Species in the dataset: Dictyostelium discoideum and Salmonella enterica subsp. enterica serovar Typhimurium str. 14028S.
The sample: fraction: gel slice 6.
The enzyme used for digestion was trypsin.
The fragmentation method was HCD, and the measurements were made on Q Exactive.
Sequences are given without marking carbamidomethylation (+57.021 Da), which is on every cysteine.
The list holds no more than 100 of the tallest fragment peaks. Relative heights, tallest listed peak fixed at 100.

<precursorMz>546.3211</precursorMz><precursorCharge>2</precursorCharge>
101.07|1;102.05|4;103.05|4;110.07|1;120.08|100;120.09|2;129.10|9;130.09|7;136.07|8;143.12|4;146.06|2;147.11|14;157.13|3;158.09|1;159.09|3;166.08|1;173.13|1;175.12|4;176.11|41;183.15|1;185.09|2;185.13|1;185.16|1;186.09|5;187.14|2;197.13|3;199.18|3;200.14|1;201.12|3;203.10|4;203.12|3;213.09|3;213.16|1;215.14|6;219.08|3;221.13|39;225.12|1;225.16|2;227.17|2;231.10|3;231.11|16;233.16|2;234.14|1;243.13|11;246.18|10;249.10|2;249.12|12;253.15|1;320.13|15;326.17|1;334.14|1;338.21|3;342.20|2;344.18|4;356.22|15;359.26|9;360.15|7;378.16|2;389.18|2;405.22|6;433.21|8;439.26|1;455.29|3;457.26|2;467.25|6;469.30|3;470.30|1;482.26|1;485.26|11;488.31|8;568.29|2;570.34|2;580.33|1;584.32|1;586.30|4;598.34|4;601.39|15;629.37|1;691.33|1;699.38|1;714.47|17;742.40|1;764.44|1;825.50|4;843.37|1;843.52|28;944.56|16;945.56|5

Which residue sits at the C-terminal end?
Lysine (K).

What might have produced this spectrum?
FTQ(deam)LLEIVK
Est. probability: 99%

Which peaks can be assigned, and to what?
102.05 is imm. E, 120.08 is imm. F, 129.10 is y1-H2O, 130.09 is y1-NH3, 147.11 is y1, 185.16 is internal-IV-CO, 199.18 is internal-LL-CO, 203.10 is internal-TQ(deam)-CO, 213.09 is internal-TQ(deam)-H2O, 213.16 is internal-IV, 215.14 is internal-Q(deam)L-CO, 221.13 is a2, 227.17 is internal-LL, 231.10 is internal-TQ(deam), 231.11 is b2-H2O, 243.13 is internal-Q(deam)L, 246.18 is y2, 249.12 is b2, 326.17 is internal-TQ(deam)L-H2O, 342.20 is internal-EIV, 344.18 is internal-TQ(deam)L, 356.22 is internal-Q(deam)LL, 359.26 is y3, 360.15 is b3-H2O, 378.16 is b3, 455.29 is internal-LEIV, 469.30 is internal-LLEI, 470.30 is y4-H2O, 485.26 is internal-Q(deam)LLE, 488.31 is y4, 601.39 is y5, 714.47 is y6, 825.50 is y7-H2O, 843.52 is y7, 944.56 is y8

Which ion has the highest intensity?
The signal at m/z 120.08 corresponds to imm. F, namely the immonium ion of phenylalanine.

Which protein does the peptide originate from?
Probable cycloartenol-C-24-methyltransferase 1 (smt1, Q54I98, Dictyostelium discoideum), residues 303 to 311.

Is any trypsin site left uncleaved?
No missed cleavages.

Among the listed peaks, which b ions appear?
b2 and b3.